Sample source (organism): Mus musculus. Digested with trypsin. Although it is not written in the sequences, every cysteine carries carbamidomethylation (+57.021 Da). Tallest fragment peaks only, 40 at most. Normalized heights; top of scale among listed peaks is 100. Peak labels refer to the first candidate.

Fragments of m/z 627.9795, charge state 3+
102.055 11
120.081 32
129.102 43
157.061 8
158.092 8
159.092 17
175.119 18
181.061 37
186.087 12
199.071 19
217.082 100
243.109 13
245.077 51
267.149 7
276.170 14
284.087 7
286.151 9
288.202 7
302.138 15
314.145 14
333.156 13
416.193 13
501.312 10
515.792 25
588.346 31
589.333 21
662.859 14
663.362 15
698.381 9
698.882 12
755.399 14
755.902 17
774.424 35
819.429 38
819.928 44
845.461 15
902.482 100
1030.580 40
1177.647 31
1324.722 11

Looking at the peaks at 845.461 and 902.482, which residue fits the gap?
The difference is 57.021, which corresponds to glycine (G), residue mass 57.021.

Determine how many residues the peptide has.
17 residues.

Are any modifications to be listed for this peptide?
No modification to report.

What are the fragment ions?
102.055: imm. E
120.081: imm. F
158.092: y1-NH3
159.092: imm. W
175.119: y1
186.087: internal AN
217.082: a2
243.109: internal GAN
245.077: b2
276.170: internal FK
284.087: b3-H2O
288.202: y2
314.145: internal GANA
333.156: internal NAF
501.312: y4
515.792: y9²⁺
588.346: y5
662.859: y11²⁺
663.362: y11²⁺ iso1
698.381: y12²⁺
698.882: y12²⁺ iso1
755.399: y13²⁺
755.902: y13²⁺ iso1
774.424: y6
819.429: y15²⁺
819.928: y15²⁺ iso1
845.461: y7
902.482: y8
1030.580: y9
1177.647: y10
1324.722: y11

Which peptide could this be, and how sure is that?
DEGANAFFKGAWSNVLR
Conf.: 99%
Lower-ranked matches: -

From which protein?
ADP/ATP translocase 1 (Slc25a4, P48962), residues 264 to 280.

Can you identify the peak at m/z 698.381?
That's y12²⁺ at m/z 698.381, in other words the last 12 residues (AFFKGAWSNVLR), charge 2+.

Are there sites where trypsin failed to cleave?
1 (after K9).

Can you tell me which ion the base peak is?
mz=217.082; ion=a2; description=the first 2 residues (DE), charge 1+, minus CO